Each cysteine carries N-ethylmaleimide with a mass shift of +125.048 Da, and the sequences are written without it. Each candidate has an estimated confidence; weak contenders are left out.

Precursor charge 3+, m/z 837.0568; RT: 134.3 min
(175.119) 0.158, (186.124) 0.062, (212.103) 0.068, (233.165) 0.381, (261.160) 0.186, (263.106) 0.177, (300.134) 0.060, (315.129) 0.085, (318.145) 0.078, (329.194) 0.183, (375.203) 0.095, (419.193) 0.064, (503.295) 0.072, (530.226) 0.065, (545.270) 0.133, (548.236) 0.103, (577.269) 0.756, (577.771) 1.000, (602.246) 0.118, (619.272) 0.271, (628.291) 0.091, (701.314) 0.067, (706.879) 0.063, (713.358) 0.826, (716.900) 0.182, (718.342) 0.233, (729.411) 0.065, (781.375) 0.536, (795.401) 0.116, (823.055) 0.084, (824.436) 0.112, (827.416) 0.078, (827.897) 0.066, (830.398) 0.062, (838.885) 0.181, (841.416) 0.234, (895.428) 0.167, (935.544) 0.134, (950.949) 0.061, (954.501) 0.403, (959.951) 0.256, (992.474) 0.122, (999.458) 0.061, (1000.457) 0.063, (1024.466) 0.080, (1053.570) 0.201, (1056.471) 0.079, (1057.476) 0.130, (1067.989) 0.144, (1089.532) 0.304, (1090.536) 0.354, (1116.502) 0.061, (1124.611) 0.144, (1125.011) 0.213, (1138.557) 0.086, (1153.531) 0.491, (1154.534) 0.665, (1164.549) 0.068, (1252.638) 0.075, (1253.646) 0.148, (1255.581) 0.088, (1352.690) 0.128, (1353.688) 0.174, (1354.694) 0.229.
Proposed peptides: {"FLNSEELDPNSVLHDSSKPHPM(+15.99)": "very likely, 85%", "none of these": "long shot, 15%"}
PTMs: oxidation on M22
Calculated monoisotopic mass: 2508.1591 Da
Precursor error: -4.2 ppm
Matched intensity: 22%
Backbone bonds with an ion: 9 of 21
Protein: ABC-type glutathione-S-conjugate transporter (MRP, Q7KTC0)
Position in protein: 628-649
Organism: Drosophila melanogaster
Identified fragments: 233.165 a2, 261.160 b2, 263.106 y2, 375.203 b3, 781.375 y14++, 838.885 y15++, 895.428 y16++, 950.949 y17-H2O++, 959.951 y17++, 992.474 y18-CH4SO++, 1024.466 y18++, 1067.989 y19++, 1116.502 y20-NH3++, 1125.011 y20++, 1164.549 y10

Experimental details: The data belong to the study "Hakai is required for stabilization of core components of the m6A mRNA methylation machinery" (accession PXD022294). Sampled organism(s): Drosophila melanogaster. The sample: strain: S2R+; material: cells; genotype: control knockdown (lacZ dsRNA). Proteolysis: trypsin. Data were collected with HCD fragmentation on Q Exactive Plus.